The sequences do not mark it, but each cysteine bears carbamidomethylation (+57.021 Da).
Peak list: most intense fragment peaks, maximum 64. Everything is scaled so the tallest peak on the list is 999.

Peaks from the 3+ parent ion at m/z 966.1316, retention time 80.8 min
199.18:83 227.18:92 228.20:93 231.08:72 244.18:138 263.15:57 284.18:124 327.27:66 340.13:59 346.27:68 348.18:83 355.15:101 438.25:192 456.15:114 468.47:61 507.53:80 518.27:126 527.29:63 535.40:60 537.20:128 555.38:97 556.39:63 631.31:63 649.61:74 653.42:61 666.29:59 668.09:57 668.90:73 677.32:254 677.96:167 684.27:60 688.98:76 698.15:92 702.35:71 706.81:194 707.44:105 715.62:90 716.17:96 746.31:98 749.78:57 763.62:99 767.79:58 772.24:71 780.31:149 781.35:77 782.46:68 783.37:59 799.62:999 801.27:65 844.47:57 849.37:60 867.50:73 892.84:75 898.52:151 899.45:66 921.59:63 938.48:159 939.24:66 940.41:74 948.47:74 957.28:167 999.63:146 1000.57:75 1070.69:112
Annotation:
| m/z | ion |
|---|---|
| 199.18 | b2-NH3 |
| 244.18 | y2-NH3 |
| 348.18 | y3 |
| 518.27 | y5 |
| 631.31 | y6 |
| 666.29 | b6-H2O |
| 677.32 | y14²⁺ |
| 684.27 | b6 |
| 702.35 | y7 |
| 780.31 | b7-NH3 |
| 781.35 | b7-NH3 isotope |
| 799.62 | y8 |
| 898.52 | y9 |
| 899.45 | y9 isotope |
| 999.63 | y10 |
| 1000.57 | y10 isotope |
| 1070.69 | y11 |
Best match: QSLSHMLCDDQDLPEGATVPALGLSNK
Conf.: confident, 99%
PTMs: only the fixed ones | Elemental formula: C121H198N34O44S2 | Theoretical neutral mass: 2895.3743 Da | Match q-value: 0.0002 | Protein match: Elongator complex protein 2 (Elp2, Q91WG4) | Location: 482-508 | Observed mass: 2895.373 Da

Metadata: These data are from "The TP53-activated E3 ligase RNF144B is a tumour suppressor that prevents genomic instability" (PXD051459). Origin (species): Mus musculus. Conditions of this sample: material: oncogene-expressing (E1A, HRas G12V) mouse embryonic fibroblasts; genotype: control shRNA (Renilla); medium: DMEM with 10% FBS. Digestion of the proteins employed trypsin. Note that the data were acquired on Orbitrap Eclipse with HCD fragmentation. Fragment tolerance: 0.5 m/z.